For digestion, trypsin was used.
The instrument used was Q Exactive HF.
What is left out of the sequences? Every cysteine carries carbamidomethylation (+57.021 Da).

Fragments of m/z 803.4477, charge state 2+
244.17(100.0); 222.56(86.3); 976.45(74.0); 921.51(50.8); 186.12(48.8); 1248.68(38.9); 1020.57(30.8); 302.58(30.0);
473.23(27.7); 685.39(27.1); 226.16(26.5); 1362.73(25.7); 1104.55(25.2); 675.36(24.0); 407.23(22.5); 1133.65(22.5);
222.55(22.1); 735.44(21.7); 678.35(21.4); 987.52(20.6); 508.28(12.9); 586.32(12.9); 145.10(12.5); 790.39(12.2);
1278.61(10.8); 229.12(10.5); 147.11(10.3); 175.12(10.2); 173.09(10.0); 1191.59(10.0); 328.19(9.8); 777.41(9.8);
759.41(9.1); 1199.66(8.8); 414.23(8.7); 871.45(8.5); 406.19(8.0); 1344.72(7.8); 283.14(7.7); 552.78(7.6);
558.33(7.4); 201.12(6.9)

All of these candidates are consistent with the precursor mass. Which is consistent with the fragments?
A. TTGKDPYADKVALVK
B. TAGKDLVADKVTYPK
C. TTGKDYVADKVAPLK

Option: B; peptide: TAGKDLVADKVTYPK. b and y ions matched: 1 for A, 16 for B and 1 for C.

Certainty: near certain
Explained peaks:
* 145.10 = a2+
* 147.11 = y1+
* 173.09 = b2+
* 186.12 = internal-GK
* 201.12 = internal-VT
* 226.16 = y2-H2O+
* 229.12 = internal-DL
* 244.17 = y2+
* 328.19 = internal-DLV
* 407.23 = y3+
* 414.23 = internal-GKDL
* 473.23 = b5+
* 508.28 = y4+
* 558.33 = y10-H2O++
* 586.32 = b6+
* 685.39 = b7+
* 735.44 = y6+
* 871.45 = b9+
* 921.51 = y8+
* 1020.57 = y9+
* 1133.65 = y10+
* 1199.66 = b12+
* 1248.68 = y11+
* 1344.72 = b13-H2O+
* 1362.73 = b13+